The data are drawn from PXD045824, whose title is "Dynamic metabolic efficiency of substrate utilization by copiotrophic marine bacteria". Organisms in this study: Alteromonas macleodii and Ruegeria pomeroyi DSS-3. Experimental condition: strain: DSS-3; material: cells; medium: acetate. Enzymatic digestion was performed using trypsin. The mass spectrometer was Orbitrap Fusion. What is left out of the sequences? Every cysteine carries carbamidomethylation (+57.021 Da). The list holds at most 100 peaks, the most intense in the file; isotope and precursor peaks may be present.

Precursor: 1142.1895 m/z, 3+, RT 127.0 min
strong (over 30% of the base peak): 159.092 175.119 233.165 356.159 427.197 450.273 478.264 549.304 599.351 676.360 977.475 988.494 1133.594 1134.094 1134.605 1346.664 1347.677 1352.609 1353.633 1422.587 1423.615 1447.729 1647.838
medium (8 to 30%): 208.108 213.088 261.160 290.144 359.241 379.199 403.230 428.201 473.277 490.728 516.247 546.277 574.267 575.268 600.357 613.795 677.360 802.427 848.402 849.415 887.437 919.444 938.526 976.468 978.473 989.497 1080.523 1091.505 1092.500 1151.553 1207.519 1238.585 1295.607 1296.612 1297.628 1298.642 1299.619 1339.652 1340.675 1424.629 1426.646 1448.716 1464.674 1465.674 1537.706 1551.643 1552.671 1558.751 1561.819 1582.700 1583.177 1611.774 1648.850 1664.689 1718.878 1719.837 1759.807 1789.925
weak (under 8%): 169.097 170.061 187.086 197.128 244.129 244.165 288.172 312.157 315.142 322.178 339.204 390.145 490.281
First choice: [Gln->pyro-Glu]-QFPAFAEPSLHGQAFFENAGGSYTCQPVIDR, very high
Mods: cyclisation to pyroglutamate on the N-terminus
Formula: C155H218N40O47S
Theoretical neutral mass: 3423.5619 Da
Mass error: -4.4 ppm
Bond coverage: 15 of 30
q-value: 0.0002
Protein: Aminotransferase, class V (SPO1916, Q5LS54)
Order not shown by the fragments: Q1-P3, A6-A14, F16-E17, N18-G20, C25-Q26, P27-V28
Annotation:
175.12: y1
290.14: y2
356.16: b3
390.15: int. TCQ
403.23: y3
427.20: b4
428.20: b4 iso1
516.25: int. PAFAE
574.27: b5
575.27: b5 iso1
599.35: y5
600.36: y5 iso1
887.44: y7
988.49: y8
989.50: y8 iso1
1151.55: y9
1238.59: y10
1295.61: y11
1296.61: y11 iso1
1464.67: b14
1465.67: b14 iso1
1537.71: y14
1611.77: b15
Probable co-eluting peptide: FLPDVDRPNEGVFAWQESEDDGAGDWMALR [z=3] - b2 261.16, y3 359.24, y4 490.28, y5 676.36, y8 919.44, y9 976.47, y13 1422.59, y14 1551.64